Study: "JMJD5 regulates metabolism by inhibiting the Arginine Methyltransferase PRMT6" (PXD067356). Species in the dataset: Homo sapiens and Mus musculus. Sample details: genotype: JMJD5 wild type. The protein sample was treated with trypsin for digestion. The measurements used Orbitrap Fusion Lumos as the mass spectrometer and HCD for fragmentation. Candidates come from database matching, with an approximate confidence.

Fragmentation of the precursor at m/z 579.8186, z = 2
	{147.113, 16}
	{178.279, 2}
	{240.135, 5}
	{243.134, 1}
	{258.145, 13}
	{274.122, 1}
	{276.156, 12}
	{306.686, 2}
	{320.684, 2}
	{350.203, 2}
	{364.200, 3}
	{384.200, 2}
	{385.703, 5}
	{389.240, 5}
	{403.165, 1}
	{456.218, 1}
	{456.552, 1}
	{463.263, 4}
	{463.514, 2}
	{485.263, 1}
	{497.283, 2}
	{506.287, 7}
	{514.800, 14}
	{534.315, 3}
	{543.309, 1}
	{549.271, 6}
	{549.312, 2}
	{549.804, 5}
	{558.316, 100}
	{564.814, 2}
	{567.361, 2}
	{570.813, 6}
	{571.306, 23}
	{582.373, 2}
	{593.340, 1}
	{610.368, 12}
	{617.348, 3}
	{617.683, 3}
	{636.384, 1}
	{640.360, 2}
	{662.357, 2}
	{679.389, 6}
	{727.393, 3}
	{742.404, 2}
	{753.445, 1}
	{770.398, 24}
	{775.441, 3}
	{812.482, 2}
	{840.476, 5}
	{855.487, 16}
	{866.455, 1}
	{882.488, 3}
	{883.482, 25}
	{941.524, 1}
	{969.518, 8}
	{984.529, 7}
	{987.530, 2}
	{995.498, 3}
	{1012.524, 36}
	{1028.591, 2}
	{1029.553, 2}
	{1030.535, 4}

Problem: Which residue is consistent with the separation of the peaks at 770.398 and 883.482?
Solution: The gap amounts to 113.084; the matching residue is leucine or isoleucine (L/I) at residue mass 113.084.

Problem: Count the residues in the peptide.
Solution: Residue count: 9.

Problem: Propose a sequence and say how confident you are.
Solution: [Carbamyl]-SPRLLC[Carbamidomethyl]IEK
Chance of being right: 0.90
Alternatives: -

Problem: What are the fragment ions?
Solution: 147.11 = y1, 276.16 = y2, 389.24 = y3, 549.27 = y4, 662.36 = y5, 775.44 = y6, 1028.59 = y8, 514.80 = y8^2+, 384.20 = b3, 497.28 = b4, 610.37 = b5, 770.40 = b6, 385.70 = b6^2+, 883.48 = b7, 1012.52 = b8, 258.15 = y2-H2O, 506.29 = y8-NH3^2+, 593.34 = b5-NH3, 866.46 = b7-NH3, 995.50 = b8-NH3, 582.37 = a5, 742.40 = a6, 855.49 = a7, 984.53 = a8, 570.81 = parent-H2O^2+, 571.31 = parent-NH3^2+, 243.13 = internal IE, 274.12 = internal LC[Carbamidomethyl], 403.17 = internal C[Carbamidomethyl]IE, 543.31 = internal RLLC[Carbamidomethyl], 640.36 = internal PRLLC[Carbamidomethyl], 753.45 = internal PRLLC[Carbamidomethyl]I

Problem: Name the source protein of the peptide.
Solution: E3 ubiquitin-protein ligase ZFP91 (ZFP91, Q96JP5, Homo sapiens), residues 110 to 118.

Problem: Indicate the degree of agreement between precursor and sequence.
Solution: The mass error is 0.0 ppm, as the calculated m/z is 579.8186.